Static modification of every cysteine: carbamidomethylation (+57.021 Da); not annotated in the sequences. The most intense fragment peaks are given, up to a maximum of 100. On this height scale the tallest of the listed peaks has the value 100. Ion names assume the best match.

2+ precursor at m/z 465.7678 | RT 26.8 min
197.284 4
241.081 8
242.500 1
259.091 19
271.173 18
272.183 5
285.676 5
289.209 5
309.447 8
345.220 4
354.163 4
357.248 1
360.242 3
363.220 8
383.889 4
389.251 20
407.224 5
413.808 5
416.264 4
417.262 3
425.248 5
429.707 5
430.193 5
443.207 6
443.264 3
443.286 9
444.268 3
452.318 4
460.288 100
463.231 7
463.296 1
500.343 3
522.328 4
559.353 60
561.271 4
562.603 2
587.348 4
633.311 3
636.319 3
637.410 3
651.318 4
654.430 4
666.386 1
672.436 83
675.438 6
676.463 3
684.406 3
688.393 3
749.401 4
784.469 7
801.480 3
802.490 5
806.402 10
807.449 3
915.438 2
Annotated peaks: 389.251 (y3 +TLR), 460.288 (y4 +A), 559.353 (y5 +V), 672.436 (y6 +L), 801.480 (y7 +E), 259.091 (b2 +EE), 271.173 (y2-NH3), 443.264 (y4-NH3), 654.430 (y6-H2O), 241.081 (b2-H2O), 354.163 (b3-H2O)
Plausible peptides: {"EELVATLR": 0.99}
Modifications: none; Monoisotopic mass: 929.5182 Da; Matched intensity: 63%; From protein: ABC transporter, periplasmic substrate-binding protein, hypothetical (BruAb1_0009, Q57G02); Protein positions: 558-565; Protein's organism: Brucella abortus; Measured neutral mass: 929.521 Da; Order not fixed by the main ion series: T6-R8

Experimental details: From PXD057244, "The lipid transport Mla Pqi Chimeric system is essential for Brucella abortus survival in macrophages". Origin (species): Brucella abortus. The sample: material: cell lysate; extract: Strep-tag affinity pull-down of MpcA (MagStrep XT beads). The peptides result from digestion with trypsin. Instrument used: timsTOF Pro.